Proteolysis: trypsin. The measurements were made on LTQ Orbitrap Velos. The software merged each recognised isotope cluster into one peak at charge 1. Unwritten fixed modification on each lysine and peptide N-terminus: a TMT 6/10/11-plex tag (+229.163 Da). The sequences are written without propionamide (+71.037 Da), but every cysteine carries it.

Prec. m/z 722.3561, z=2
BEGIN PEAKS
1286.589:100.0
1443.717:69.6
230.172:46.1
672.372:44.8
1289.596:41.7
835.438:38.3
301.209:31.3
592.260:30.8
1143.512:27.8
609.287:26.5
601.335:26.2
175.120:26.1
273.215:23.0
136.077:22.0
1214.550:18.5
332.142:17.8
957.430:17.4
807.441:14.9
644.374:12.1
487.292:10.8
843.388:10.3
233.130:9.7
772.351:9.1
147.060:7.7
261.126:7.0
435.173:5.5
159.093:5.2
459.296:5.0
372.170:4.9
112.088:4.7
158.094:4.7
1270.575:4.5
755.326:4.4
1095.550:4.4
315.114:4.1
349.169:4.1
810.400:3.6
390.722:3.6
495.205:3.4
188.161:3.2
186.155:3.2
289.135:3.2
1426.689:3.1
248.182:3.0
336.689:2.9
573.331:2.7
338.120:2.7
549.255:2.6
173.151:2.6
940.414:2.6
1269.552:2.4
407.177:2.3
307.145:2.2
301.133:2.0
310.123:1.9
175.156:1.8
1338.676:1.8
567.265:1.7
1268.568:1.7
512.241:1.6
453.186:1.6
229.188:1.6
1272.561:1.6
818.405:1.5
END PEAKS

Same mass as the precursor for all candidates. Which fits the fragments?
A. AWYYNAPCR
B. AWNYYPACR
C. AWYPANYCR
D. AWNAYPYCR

Choice D, AWNAYPYCR.

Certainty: 99%
Assigned peaks:
1443.717: precursor
230.172: cleaved tag
672.372: b4
835.438: b5
301.209: b1
592.260: y4-NH3
1143.512: y8
609.287: y4
601.335: b3
175.120: y1
273.215: a1
136.077: imm. Y
332.142: y2-NH3
957.430: y7
807.441: a5
644.374: a4
487.292: b2
843.388: y6
233.130: internal YP-CO
772.351: y5
261.126: internal YP
435.173: internal PYC
159.093: imm. W
459.296: a2
372.170: internal WNA
112.088: imm. R-NH3
158.094: y1-NH3
755.326: y5-NH3
1095.550: b7
349.169: y2
495.205: y3-NH3
338.120: internal YC
940.414: y7-NH3
301.133: internal WN
310.123: internal YC-CO
818.405: b5-NH3